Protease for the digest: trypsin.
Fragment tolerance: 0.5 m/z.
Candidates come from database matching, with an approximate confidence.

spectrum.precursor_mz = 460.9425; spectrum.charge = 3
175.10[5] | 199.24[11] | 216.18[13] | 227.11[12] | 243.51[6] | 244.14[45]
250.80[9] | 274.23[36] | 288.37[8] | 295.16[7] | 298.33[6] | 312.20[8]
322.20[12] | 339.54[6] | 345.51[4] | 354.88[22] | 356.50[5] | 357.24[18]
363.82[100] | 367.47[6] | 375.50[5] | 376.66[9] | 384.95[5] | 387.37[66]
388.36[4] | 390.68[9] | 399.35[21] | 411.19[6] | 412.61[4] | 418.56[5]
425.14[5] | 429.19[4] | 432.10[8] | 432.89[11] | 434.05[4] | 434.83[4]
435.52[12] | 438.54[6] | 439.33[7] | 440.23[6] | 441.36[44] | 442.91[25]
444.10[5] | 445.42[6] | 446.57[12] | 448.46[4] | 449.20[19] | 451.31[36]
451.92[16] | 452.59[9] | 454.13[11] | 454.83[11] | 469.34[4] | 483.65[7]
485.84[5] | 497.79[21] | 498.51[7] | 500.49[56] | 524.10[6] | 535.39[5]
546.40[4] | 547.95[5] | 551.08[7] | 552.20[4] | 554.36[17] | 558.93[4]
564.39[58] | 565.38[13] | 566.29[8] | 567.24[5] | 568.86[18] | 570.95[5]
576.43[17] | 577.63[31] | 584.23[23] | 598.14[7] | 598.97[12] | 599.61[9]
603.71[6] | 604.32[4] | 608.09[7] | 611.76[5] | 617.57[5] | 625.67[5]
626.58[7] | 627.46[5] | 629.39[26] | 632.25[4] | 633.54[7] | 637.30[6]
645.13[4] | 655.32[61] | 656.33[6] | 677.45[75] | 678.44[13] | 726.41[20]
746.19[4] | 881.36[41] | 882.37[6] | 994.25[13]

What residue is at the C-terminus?
R (arginine).

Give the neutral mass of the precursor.
That works out to 1379.806 Da: (m/z − 1.00728) × 3.

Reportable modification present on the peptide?
Nope.

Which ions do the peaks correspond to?
175.10 y(1), 274.23 y(2), 387.37 y(3), 500.49 y(4), 250.80 y(4)^2+, 629.39 y(5), 726.41 y(6), 363.82 y(6)^2+, 399.35 y(7)^2+, 577.63 y(10)^2+, 227.11 b(2), 469.34 b(4), 584.23 b(5), 655.32 b(6), 376.66 b(7)^2+, 881.36 b(8), 441.36 b(8)^2+, 497.79 b(9)^2+, 554.36 b(10)^2+, 354.88 y(6)-18^2+, 568.86 y(10)-18^2+, 451.31 b(4)-18, 199.24 a(2), 388.36 y(3) 13C, 656.33 b(6) 13C, 882.37 b(8) 13C

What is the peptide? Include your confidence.
  LLELDAPEIIVR (confidence 0.99)

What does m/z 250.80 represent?
m/z 250.80 is due to y(4)^2+, that is, the last 4 residues (IIVR), charge 2+.